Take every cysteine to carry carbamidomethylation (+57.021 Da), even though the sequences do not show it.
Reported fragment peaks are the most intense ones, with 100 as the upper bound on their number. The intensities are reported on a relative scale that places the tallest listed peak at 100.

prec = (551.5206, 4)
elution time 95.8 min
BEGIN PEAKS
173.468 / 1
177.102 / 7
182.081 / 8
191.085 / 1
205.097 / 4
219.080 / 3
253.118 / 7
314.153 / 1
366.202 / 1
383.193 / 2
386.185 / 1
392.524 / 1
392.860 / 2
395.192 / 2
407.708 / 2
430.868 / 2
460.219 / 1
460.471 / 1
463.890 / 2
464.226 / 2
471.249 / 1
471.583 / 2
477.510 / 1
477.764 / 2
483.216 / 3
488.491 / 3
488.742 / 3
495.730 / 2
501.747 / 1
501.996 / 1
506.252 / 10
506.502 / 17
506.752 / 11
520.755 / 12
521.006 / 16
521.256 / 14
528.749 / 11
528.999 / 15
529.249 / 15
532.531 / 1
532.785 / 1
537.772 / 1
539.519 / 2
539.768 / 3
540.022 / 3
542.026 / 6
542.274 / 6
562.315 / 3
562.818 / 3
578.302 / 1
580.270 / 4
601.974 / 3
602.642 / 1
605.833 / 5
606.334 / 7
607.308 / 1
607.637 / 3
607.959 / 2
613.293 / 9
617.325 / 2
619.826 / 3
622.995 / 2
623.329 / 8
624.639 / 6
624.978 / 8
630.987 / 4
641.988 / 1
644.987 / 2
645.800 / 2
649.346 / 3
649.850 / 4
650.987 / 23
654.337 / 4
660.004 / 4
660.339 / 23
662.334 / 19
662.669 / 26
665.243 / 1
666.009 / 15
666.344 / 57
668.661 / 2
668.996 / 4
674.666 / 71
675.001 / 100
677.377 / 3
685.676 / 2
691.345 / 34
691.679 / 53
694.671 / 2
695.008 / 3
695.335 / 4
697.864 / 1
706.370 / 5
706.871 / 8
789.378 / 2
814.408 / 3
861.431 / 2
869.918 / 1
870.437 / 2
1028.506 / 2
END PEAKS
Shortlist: {"MSIASSHGGHPLDVPDHVIAY": "99%"}
Precursor mass error: +0.2 ppm
Matched intensity: 52%
Backbone bonds with an ion: 11 of 20
Matched peaks:
y1+	182.081
a2+	191.085
b2+	219.080
y2+	253.118
b3-H2O+	314.153
y3+	366.202
b12+++	392.524
b12+++ isotope	392.860
y7++	407.708
b13+++	430.868
b14+++	463.890
b14+++ isotope	464.226
b10++	483.216
b17+++	580.270
b18+++	613.293
y11++	619.826
y18+++	624.639
y18+++ isotope	624.978
b13++	645.800
b19+++	650.987
y19+++	662.334
y19+++ isotope	662.669
b20+++	674.666
b20+++ isotope	675.001
y20+++	691.345
y20+++ isotope	691.679
b14++	695.335
y7+	814.408
y9+	1028.506

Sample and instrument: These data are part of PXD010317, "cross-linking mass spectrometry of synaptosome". In terms of species, the sample is from Mus musculus. Experimental condition: run type: fraction series; strain: C57BL/6; material: hippocampus; extract: synaptosome fraction; treatment: DSSO cross-linking; fraction: SCX fraction 18. Proteolysis was carried out with trypsin. Acquisition details: instrument LTQ Orbitrap Elite, fragmentation CID.